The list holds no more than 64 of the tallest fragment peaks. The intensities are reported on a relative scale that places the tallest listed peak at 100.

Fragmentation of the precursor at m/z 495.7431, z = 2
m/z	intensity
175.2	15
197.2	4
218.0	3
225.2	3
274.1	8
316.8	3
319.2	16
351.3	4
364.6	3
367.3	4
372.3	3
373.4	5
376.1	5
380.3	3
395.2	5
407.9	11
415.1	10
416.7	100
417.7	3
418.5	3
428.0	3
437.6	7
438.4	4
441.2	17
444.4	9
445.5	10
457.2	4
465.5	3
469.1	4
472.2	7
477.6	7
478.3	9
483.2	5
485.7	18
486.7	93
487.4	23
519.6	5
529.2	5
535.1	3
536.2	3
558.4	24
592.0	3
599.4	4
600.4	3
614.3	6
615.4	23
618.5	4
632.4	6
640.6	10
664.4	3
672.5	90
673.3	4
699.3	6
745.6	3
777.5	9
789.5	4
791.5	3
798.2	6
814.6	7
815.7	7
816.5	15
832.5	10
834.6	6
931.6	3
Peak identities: 175.2: y_1 +R, 444.4: y_4 +GLV, 558.4: y_6 +GG, 615.4: y_7 +G, 672.5: y_8 +G, 832.5: y_9 +C(cam), 416.7: y_9^2, 445.5: y_10^2 +G, 319.2: b_3 +TGC(cam), 816.5: b_10, 415.1: b_5-18, 472.2: b_6-18, 529.2: b_7-18, 699.3: b_9-18, 486.7: prec-18^2, 673.3: y_8 M+1
Rank 1: TGC(cam)GGGGGLVR - 99%
Modified residues: carbamidomethylation on C3
Calculated mass: 989.4713 Da
Precursor error: +0.4 ppm
Matched intensity: 62%
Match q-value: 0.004
Precursor neutral mass: 989.472 Da
Order not fixed by the main ion series: G8-V10

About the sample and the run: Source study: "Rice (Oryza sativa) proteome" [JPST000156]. The sample under study is from Oryza sativa. Conditions of this sample: material: undifferentiated cultured cells; extract: tryptic digest. Proteins were cut into peptides with trypsin. Instrument: LTQ Orbitrap. MS2 resolution: low (0.5 m/z tolerance).